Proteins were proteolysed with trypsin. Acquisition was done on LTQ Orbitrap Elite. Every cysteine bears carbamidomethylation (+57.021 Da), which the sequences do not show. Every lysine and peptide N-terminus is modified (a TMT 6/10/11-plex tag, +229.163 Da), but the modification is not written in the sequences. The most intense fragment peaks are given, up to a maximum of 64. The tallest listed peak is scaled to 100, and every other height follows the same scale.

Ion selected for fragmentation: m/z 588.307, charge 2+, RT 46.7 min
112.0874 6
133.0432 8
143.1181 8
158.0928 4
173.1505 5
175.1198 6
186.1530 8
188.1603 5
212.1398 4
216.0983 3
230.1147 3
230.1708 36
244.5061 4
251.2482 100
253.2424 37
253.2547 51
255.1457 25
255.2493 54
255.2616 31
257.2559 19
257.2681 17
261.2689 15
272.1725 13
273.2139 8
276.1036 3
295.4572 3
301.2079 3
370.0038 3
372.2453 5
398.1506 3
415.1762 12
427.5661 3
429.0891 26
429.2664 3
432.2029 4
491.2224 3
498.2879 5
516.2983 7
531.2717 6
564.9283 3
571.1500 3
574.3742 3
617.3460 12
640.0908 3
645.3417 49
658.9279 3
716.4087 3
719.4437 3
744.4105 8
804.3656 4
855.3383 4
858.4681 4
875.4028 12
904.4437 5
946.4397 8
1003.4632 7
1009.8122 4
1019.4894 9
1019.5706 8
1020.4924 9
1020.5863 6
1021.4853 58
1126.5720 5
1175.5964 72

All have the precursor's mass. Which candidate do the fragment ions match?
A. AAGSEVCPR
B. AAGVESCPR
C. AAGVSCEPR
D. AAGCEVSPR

Answer: A
Number of matched b and y ions: 13 for A, 10 for B, 8 for C and 8 for D.

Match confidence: 99%
Assigned peaks: b5 = 645.34 | intact tag = 230.17 | y2-NH3 = 255.15 | y2 = 272.17 | y3-NH3 = 415.18 | a5 = 617.35 | y8 = 875.40 | b6 = 744.41 | C(cam) immonium = 133.04 | a1 = 273.21 | b4 = 516.30 | R-NH3 immonium = 112.09 | y1 = 175.12 | y4 = 531.27 | b4-H2O = 498.29 | b7 = 904.44 | b2 = 372.25 | y7 = 804.37 | y1-NH3 = 158.09 | y3 = 432.20 | internal-AGS = 216.10 | b3 = 429.27 | b1 = 301.21